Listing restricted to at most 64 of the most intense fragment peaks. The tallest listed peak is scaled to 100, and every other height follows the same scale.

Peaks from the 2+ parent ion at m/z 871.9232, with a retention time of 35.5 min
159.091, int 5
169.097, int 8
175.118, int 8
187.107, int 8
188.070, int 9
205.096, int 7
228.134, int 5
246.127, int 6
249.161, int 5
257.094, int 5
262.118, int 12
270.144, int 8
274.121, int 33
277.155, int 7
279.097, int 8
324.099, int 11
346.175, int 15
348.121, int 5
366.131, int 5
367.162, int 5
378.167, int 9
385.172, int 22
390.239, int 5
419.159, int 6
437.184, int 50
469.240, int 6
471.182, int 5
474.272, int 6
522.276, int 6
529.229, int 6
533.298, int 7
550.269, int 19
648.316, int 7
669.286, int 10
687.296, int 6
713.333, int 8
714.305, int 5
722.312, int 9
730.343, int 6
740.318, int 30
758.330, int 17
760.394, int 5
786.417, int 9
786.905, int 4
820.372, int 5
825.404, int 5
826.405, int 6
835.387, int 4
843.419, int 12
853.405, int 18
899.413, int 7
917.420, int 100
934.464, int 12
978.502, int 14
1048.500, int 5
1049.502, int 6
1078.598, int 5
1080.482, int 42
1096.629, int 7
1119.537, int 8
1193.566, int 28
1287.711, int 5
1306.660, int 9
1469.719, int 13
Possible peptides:
* IC[Carbamidomethyl]YILYPGDDSLEGK, probability 99%
Chemical formula: C78H119N17O26S
Cleavages seen: 8 of 14
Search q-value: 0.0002
Neutral mass: 1741.832 Da
What each peak is:
159.091, int 5 [unassigned]
169.097, int 8 [unassigned]
175.118, int 8 [unassigned]
187.107, int 8 [y2-17]
188.070, int 9 [unassigned]
205.096, int 7 [unassigned]
228.134, int 5 [unassigned]
246.127, int 6 [a2]
249.161, int 5 [int(YI-28)]
257.094, int 5 [unassigned]
262.118, int 12 [unassigned]
270.144, int 8 [unassigned]
274.121, int 33 [b2]
277.155, int 7 [int(YI)]
279.097, int 8 [unassigned]
324.099, int 11 [int(C[Carbamidomethyl]Y)]
346.175, int 15 [unassigned]
348.121, int 5 [unassigned]
366.131, int 5 [unassigned]
367.162, int 5 [unassigned]
378.167, int 9 [unassigned]
385.172, int 22 [unassigned]
390.239, int 5 [int(YIL)]
419.159, int 6 [unassigned]
437.184, int 50 [b3]
469.240, int 6 [unassigned]
471.182, int 5 [unassigned]
474.272, int 6 [unassigned]
522.276, int 6 [a4]
529.229, int 6 [unassigned]
533.298, int 7 [y5]
550.269, int 19 [b4]
648.316, int 7 [y6]
669.286, int 10 [unassigned]
687.296, int 6 [unassigned]
713.333, int 8 [unassigned]
714.305, int 5 [unassigned]
722.312, int 9 [unassigned]
730.343, int 6 [unassigned]
740.318, int 30 [unassigned]
758.330, int 17 [unassigned]
760.394, int 5 [unassigned]
786.417, int 9 [unassigned]
786.905, int 4 [unassigned]
820.372, int 5 [y8]
825.404, int 5 [unassigned]
826.405, int 6 [b6]
835.387, int 4 [unassigned]
843.419, int 12 [unassigned]
853.405, int 18 [unassigned]
899.413, int 7 [y9-18]
917.420, int 100 [y9]
934.464, int 12 [unassigned]
978.502, int 14 [unassigned]
1048.500, int 5 [unassigned]
1049.502, int 6 [unassigned]
1078.598, int 5 [unassigned]
1080.482, int 42 [y10]
1096.629, int 7 [unassigned]
1119.537, int 8 [unassigned]
1193.566, int 28 [y11]
1287.711, int 5 [unassigned]
1306.660, int 9 [y12]
1469.719, int 13 [y13]

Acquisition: This sample is of Nicotiana benthamiana origin. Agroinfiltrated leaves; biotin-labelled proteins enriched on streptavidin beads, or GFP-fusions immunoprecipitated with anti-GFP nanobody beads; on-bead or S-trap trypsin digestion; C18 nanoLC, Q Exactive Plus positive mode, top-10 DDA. Sample details: material: leaf; treatment: biotin labelling; time: 2 h; extract: streptavidin enrichment of biotinylated proteins. Cleaved with trypsin. Fragmentation | HCD.